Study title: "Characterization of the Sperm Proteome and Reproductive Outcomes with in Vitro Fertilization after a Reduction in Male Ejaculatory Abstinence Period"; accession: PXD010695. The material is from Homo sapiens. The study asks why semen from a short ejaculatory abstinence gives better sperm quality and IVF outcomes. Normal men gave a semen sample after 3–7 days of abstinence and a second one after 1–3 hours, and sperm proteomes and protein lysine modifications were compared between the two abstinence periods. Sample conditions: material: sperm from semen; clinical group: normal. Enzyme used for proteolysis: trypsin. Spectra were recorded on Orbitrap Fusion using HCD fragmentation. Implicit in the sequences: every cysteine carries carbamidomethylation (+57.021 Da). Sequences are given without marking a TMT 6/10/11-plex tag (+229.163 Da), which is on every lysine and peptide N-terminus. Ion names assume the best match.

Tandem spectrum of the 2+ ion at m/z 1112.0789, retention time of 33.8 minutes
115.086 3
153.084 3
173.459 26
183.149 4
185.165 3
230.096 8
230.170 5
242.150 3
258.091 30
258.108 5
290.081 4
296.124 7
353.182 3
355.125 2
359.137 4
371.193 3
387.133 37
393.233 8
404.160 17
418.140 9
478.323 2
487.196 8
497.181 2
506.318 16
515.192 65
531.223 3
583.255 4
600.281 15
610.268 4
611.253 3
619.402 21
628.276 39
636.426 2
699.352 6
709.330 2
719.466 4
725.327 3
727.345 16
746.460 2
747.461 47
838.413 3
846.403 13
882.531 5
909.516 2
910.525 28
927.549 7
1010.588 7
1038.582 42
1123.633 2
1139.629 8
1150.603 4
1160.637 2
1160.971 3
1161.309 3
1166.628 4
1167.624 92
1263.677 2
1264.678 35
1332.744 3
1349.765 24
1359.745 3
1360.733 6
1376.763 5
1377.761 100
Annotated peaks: 846.40 y7 | 393.23 b1 +Y | 506.32 b2 +L | 619.40 b3 +L | 747.46 b4 +Q | 910.53 b5 +Y | 1038.58 b6 +Q | 1167.62 b7 +E | 1264.68 b8 +P | 1377.76 b9 +I | 1150.60 b7-NH3 | 1359.75 b9-H2O | 1360.73 b9-NH3 | 478.32 a2 | 719.47 a4 | 882.53 a5 | 1010.59 a6 | 1139.63 a7 | 1349.77 a9 | 230.10 int(PC-CO) | 242.15 int(LQ) | 258.09 int(PC) | 258.11 int(QE) | 290.08 int(CE) | 353.18 int(EQL-H2O) | 371.19 int(EQL) | 387.13 int(PCE) | 418.14 int(CEQ) | 515.19 int(PCEQ) | 531.22 int(CEQL) | 628.28 int(PCEQL) | 725.33 int(PIPCEQ) | 727.35 int(PCEQLV) | 230.17 tag ion
Proposed peptides:
1) YLLQYQEPIPCEQLVT (firm)
Modifications: only the fixed ones
Calculated monoisotopic mass: 2222.1496 Da
Mass error: -2.9 ppm
Intensity explained: 82%
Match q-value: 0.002
From protein: Proteasome subunit alpha type-4 (PSMA4, P25789)
Peptide ends: one end was not made by the enzyme
Order not fixed by the main ion series: P10-T16